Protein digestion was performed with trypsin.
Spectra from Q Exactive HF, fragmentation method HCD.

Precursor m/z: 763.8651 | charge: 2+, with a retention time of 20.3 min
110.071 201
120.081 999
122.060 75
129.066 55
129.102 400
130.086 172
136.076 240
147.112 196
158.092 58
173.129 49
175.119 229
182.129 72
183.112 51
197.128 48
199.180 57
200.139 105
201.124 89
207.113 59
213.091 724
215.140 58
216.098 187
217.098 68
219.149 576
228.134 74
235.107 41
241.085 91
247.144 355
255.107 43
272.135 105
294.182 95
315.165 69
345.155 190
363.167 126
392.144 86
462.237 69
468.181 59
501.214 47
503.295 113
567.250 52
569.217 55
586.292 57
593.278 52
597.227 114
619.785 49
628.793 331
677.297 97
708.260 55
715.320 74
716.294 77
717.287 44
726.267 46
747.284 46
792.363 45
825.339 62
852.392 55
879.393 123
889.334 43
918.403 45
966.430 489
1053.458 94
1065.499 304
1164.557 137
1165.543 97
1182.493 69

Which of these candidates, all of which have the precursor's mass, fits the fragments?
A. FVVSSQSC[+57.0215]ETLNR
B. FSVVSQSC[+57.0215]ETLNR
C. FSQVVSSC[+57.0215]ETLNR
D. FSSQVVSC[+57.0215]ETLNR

Final answer: C, FSQVVSSC[+57.0215]ETLNR.

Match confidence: 0.99
Interpreted peaks: {"imm. F": 120.081, "y1-NH3": 158.092, "y1": 175.119, "a2": 207.113, "b2-H2O": 217.098, "b2": 235.107, "y2-NH3": 272.135, "int. SQV": 315.165, "b3-H2O": 345.155, "b3": 363.167, "b4": 462.237, "y4": 503.295, "y6": 792.363, "y7": 879.393, "y8": 966.430, "y9": 1065.499, "y10": 1164.557}